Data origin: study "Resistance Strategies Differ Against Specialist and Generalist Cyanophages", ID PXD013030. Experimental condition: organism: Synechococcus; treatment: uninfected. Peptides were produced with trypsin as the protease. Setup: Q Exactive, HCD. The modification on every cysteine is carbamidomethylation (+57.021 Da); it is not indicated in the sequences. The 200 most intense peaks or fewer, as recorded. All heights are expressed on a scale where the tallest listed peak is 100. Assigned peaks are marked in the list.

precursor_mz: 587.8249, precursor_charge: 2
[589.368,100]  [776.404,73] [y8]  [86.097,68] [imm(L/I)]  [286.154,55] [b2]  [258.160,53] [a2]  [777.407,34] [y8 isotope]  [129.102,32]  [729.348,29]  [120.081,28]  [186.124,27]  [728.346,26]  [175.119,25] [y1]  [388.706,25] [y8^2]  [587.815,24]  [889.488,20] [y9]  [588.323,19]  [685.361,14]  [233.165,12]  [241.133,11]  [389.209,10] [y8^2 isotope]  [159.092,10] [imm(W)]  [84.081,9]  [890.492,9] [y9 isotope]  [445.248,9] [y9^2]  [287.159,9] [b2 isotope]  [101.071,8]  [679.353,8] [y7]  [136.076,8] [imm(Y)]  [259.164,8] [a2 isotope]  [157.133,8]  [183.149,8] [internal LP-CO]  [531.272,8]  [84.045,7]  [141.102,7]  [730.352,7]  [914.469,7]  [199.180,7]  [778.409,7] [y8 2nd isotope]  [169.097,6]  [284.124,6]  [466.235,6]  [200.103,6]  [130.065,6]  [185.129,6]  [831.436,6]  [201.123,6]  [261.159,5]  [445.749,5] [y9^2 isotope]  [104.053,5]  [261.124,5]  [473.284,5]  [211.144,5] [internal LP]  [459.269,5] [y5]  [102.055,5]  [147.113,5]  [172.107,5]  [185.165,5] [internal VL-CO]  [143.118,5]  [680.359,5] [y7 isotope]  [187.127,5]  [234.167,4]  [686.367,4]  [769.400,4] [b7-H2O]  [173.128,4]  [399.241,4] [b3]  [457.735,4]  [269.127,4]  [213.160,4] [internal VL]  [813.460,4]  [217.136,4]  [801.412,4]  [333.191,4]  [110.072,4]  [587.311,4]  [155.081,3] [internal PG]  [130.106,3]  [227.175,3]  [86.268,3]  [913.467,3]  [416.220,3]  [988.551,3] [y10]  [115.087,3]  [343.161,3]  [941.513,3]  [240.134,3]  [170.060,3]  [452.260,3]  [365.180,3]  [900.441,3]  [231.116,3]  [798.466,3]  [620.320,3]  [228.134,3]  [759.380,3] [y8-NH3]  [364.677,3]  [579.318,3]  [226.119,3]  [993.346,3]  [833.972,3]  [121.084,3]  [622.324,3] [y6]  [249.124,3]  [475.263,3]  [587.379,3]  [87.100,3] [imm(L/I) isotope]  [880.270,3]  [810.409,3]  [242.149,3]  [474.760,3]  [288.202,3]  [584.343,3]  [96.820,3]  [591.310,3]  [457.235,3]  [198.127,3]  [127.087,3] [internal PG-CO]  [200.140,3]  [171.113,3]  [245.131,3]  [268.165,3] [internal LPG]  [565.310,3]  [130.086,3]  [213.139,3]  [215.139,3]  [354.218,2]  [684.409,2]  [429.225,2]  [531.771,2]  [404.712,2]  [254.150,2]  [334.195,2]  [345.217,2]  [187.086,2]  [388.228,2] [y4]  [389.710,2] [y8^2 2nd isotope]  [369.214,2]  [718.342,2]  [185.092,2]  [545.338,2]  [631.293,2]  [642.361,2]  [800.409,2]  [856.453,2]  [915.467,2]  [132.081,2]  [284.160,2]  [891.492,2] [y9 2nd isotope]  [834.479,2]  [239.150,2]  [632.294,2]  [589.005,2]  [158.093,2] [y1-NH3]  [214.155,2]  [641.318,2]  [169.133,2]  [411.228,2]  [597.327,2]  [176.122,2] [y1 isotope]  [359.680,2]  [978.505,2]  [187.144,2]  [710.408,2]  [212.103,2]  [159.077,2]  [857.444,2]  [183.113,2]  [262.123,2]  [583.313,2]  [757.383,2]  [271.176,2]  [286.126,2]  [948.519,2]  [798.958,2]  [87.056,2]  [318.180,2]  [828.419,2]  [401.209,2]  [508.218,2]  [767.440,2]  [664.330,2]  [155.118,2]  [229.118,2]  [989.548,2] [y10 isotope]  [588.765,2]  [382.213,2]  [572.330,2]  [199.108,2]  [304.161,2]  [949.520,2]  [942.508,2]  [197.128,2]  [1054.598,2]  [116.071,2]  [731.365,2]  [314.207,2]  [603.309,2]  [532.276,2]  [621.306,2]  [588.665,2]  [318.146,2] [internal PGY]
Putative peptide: WVLPGYAAAAR (0.90)
Modifications: none
Chemical formula: C56H83N15O13
Theoretical neutral mass: 1173.6295 Da
Precursor error: +4.9 ppm
Matched intensity: 39%
Cleavages seen: 8 of 10
Precursor neutral mass: 1173.635 Da